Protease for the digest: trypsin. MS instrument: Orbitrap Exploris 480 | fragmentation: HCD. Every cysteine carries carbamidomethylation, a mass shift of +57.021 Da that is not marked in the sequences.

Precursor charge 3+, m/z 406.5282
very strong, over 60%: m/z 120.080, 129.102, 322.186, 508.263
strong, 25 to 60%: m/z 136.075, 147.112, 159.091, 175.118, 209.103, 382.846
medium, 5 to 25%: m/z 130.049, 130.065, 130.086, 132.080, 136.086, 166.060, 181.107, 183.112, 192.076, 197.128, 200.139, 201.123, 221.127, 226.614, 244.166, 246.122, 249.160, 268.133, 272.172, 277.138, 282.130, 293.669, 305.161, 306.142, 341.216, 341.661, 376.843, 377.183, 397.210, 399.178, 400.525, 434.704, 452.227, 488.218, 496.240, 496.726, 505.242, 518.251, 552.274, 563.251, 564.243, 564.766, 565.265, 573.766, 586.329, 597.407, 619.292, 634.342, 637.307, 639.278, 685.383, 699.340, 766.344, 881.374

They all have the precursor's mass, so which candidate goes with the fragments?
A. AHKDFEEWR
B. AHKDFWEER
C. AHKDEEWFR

Result: C, AHKDEEWFR.

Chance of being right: 99%
Labelled peaks: 175.118: y1 | 322.186: y2 | 508.263: y3 | 637.307: y4 | 766.344: y5 | 881.374: y6 | 505.242: y7^2 | 573.766: y8^2 | 382.846: y8^3 | 209.103: b2 | 452.227: b4 | 226.614: b4^2 | 305.161: y2-17 | 246.122: y3-17^2 | 619.292: y4-18 | 496.240: y7-18^2 | 496.726: y7-17^2 | 564.766: y8-18^2 | 565.265: y8-17^2 | 563.251: b5-18 | 564.243: b5-17 | 282.130: b5-18^2 | 181.107: a2 | 400.525: prec-18^3 | 120.080: immonium F | 159.091: immonium W